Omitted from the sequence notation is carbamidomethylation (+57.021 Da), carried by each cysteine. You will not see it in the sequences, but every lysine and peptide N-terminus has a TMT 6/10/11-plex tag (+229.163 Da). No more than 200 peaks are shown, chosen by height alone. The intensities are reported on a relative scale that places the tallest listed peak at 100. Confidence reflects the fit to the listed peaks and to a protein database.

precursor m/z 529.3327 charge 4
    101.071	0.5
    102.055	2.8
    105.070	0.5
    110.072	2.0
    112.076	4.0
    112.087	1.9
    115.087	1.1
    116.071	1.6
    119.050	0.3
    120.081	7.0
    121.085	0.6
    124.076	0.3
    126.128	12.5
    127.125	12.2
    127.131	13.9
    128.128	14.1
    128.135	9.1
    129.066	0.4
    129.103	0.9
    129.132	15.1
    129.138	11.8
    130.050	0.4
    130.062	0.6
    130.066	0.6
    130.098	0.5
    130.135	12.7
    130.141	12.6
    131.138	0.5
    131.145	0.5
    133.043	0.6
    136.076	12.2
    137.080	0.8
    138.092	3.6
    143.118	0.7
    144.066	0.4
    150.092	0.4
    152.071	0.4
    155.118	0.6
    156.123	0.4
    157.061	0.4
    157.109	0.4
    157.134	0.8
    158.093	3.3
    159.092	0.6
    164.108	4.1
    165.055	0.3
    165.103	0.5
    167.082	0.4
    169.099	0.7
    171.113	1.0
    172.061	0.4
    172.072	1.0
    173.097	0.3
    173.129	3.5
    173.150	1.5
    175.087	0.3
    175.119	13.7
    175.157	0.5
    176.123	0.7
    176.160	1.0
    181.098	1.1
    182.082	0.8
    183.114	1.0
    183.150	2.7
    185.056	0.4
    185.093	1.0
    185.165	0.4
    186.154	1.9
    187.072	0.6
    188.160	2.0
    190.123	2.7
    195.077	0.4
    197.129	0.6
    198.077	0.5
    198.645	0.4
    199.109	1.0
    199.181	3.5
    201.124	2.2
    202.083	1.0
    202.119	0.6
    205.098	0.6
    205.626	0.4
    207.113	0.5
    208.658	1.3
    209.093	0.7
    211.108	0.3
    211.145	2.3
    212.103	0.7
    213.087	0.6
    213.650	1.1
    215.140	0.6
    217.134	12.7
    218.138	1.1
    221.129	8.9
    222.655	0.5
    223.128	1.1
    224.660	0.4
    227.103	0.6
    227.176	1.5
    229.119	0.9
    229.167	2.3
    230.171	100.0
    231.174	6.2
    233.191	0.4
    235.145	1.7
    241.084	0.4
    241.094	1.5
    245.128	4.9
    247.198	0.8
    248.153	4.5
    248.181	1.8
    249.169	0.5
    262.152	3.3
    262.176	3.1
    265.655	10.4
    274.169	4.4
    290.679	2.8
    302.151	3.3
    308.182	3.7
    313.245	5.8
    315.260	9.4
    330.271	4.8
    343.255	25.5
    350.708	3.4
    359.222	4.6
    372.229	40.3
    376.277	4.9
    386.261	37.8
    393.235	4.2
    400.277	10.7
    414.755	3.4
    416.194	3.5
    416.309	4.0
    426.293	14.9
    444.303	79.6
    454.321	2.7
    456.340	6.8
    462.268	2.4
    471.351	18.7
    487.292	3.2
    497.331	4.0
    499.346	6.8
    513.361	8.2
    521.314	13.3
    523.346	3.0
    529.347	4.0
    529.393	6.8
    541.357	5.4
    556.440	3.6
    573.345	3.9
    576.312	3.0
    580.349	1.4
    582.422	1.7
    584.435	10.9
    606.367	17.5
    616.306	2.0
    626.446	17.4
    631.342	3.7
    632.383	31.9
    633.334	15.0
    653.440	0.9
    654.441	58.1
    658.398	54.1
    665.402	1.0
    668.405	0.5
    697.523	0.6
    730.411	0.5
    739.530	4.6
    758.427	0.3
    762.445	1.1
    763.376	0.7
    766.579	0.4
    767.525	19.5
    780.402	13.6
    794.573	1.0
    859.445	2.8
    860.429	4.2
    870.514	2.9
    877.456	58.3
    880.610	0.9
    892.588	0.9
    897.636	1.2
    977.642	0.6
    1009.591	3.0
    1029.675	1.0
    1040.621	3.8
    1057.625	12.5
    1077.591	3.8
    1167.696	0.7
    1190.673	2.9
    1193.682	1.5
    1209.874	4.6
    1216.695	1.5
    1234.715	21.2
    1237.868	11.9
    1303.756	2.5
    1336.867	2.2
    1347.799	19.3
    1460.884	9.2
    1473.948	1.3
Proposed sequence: LTPLILKPFGNSISR - 99%
Mods: only the fixed ones
Molecular formula: C93[13C]8H170N22[15N]2O24
Mass error: -0.6 ppm
Explained intensity: 62%
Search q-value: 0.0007
From protein: Delta(14)-sterol reductase LBR (LBR, Q14739)
Position in protein: 117-131
Order not fixed by the main ion series: S12-I13
Labelled peaks: 230.171 [cleaved tag], 444.303 [b2], 877.456 [y8], 654.441 [b4], 343.255 [b1], 1234.715 [y9], 767.525 [b5], 1347.799 [y10], 471.351 [int(LK)], 626.446 [a4], 129.132 [reporter ion], 633.334 [y6], 426.293 [b2-H2O], 128.128 [reporter ion], 127.131 [reporter ion], 175.119 [y1], 780.402 [y7], 130.135 [reporter ion], 130.141 [reporter ion], 126.128 [reporter ion], 127.125 [reporter ion], 1237.868 [b7], 129.138 [reporter ion], 584.435 [int(ILK)], 315.260 [a1], 1460.884 [y11], 128.135 [reporter ion], 513.361 [a3], 120.081 [imm(F)], 231.174 [cleaved tag M+1], 541.357 [b3], 245.128 [y2-NH3], 1209.874 [a7], 739.530 [a5], 860.429 [y8-NH3], 416.309 [a2], 173.129 [int(SI-CO)], 416.194 [int(PFGN)], 199.181 [int(LI-CO)], 158.093 [y1-NH3], 302.151 [int(PFG)], 262.152 [y2], 576.312 [y5], 523.346 [b3-H2O], 859.445 [y8-H2O], 183.150 [int(PL-CO)], 462.268 [y4], 211.145 [int(PL)], 201.124 [int(SI)], 616.306 [y6-NH3], 112.087 [imm(R-NH3)], 1216.695 [y9-H2O], 227.176 [int(LI)], 181.098 [int(TP-H2O)], 171.113 [int(TP-CO)], 202.083 [int(NS)], 183.114 [int(SI-H2O)], 665.402 [y10-H2O++], 199.109 [int(TP)], 794.573 [int(PLILK)], 172.072 [int(GN)], 880.610 [b6], 763.376 [y7-NH3], 176.123 [y1 M+1], 697.523 [int(LILK)], 121.085 [imm(F) M+1], 205.098 [int(FG)], 131.145 [reporter ion], 131.138 [reporter ion], 157.109 [y1-H2O]

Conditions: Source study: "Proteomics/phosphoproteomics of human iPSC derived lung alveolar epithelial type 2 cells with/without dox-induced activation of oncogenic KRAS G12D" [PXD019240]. The analysed material came from Homo sapiens. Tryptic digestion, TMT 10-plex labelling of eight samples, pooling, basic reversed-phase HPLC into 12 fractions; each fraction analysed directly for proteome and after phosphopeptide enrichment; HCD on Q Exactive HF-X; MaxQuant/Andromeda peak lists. Recorded for this sample: strain: iPSC line with NKX2-1 GFP and SFTPC tdTomato reporters; material: iPSC-derived alveolar epithelial type 2 cells; genotype: doxycycline-inducible KRAS G12D in AAVS1; extract: whole proteome; tmt mix: doxycycline vs vehicle. For digestion, trypsin was used. Mass spectrometer: Q Exactive HF-X. Peaks come from MaxQuant's processed lists, in which most multiply charged fragments are given as 1+.